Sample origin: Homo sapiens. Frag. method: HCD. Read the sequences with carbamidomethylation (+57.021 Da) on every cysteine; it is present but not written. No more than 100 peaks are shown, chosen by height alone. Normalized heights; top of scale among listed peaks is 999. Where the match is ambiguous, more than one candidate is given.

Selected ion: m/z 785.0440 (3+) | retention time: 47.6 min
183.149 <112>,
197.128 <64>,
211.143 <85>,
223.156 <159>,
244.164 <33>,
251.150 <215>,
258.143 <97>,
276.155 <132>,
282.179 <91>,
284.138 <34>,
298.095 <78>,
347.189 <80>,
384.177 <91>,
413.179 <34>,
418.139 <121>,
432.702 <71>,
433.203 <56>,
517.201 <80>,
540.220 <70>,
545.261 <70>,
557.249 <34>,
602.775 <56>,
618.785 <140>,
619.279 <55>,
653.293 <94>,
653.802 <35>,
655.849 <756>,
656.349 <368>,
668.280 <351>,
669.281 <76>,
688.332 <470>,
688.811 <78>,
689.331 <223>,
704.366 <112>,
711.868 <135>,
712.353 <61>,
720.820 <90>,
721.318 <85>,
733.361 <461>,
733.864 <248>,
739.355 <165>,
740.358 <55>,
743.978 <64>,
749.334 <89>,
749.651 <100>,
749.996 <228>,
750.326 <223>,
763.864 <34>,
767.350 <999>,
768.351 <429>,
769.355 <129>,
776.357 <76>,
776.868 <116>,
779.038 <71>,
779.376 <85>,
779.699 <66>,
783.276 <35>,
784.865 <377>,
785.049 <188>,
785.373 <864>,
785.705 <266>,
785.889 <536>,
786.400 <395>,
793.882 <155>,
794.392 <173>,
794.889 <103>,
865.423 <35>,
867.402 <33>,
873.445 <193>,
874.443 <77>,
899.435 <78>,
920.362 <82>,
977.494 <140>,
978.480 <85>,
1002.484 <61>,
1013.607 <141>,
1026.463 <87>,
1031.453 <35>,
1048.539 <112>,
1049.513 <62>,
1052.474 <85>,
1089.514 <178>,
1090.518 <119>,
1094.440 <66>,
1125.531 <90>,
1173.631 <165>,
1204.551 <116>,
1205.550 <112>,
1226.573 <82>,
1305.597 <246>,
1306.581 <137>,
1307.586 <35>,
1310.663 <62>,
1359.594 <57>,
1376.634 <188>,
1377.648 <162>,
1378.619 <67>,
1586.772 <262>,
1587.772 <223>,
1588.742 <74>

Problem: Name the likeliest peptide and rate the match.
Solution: HLCEQVPIATDSEGKPWEEK (99%)

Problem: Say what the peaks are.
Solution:
* 767.350 = b6
* 688.332 = y5
* 768.351 = b6 isotope
* 668.280 = b5
* 1586.772 = y14
* 1305.597 = y11
* 689.331 = y5 isotope
* 1587.772 = y14 isotope
* 251.150 = b2
* 873.445 = y7
* 1376.634 = y12
* 1089.514 = y9
* 739.355 = a6
* 1377.648 = y12 isotope
* 223.156 = a2
* 793.882 = y14++
* 977.494 = b8
* 276.155 = y2
* 769.355 = b6 2nd isotope
* 418.139 = internal CEQ
* 1090.518 = y9 isotope
* 1204.551 = y10
* 1205.550 = y10 isotope
* 183.149 = internal PI-CO
* 1048.539 = b9
* 258.143 = y2-H2O
* 653.293 = y11++
* 384.177 = b6++
* 282.179 = internal PIA
* 749.334 = b6-H2O
* 211.143 = internal PI
* 779.376 = prec-H2O+++ isotope
* 688.811 = y12++
* 874.443 = y7 isotope
* 669.281 = b5 isotope
* 779.038 = prec-H2O+++
* 432.702 = b7++
* 540.220 = b4
* 545.261 = y9++
* 197.128 = internal VP
* 1002.484 = y8
* 1359.594 = y12-NH3
* 602.775 = y10++
* 433.203 = b7++ isotope
* 740.358 = a6 isotope
* 284.138 = internal PW
* 413.179 = internal PWE

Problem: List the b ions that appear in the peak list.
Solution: b2, b4, b5, b6, b7, b8 and b9.

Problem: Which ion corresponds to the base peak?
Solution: The signal at m/z 767.350 is annotated b6: the first 6 residues (HLCEQV), charge 1+.

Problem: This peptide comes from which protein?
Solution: Structure-specific endonuclease subunit SLX4 (SLX4, Q8IY92), residues 784 to 803.